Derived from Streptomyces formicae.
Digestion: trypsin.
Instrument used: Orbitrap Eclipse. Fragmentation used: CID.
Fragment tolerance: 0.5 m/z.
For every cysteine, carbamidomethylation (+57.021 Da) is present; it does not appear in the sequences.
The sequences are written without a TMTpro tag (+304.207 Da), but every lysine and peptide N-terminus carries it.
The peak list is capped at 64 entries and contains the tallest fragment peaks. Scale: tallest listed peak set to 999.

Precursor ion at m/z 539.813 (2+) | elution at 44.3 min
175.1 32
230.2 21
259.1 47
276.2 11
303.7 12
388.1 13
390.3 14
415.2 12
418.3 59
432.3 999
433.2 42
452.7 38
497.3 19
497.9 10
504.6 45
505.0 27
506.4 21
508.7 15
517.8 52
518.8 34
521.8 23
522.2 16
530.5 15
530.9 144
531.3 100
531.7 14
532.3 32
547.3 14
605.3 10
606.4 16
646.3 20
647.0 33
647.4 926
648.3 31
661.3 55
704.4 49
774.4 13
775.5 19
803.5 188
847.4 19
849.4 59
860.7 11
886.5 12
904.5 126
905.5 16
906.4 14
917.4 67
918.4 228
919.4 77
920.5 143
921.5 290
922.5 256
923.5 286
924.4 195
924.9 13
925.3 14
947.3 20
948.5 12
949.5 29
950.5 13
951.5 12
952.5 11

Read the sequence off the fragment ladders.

With a charge of 2+, the precursor at m/z 539.813 amounts to 1077.611 Da as a neutral molecule.

y series (read from the C-terminus; start 19.018, water plus a proton):
y1 175.1: +156.1 = R
y? 432.3: +257.2 = a gap consistent with A + W, or C(+57.02) + P, or E + Q, or R + T
y? 661.3: +229.0 = a gap consistent with D + N, or Q + T
Gap from the last y ion to MH+: 417.3 = L/I with the terminal +304.21

b ladder, read from the N-terminal end, beginning with a proton (1.007):
b1 418.3: +417.3 = L/I with the terminal +304.21
b2 532.3: +114.0 = N
b3 647.4: +115.1 = D
b4 704.4: +57.0 = G
b5 803.5: +99.1 = V
b6 904.5: +101.0 = T
Subtracting water and the last b ion from MH+: 156.1 = R

For the matched peptide, LNDGVTR, the calculated mass is 1077.610 Da. Note that the steps do not separate L from I.

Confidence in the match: 0.99
Interpreted peaks: [(175.1, "y1"), (259.1, "y2-NH3"), (418.3, "b1"), (432.3, "y4"), (433.2, "y4 isotope"), (530.9, "parent-H2O^2"), (532.3, "b2"), (647.4, "b3"), (648.3, "b3 isotope"), (661.3, "y6"), (704.4, "b4"), (803.5, "b5"), (904.5, "b6"), (905.5, "b6 isotope")]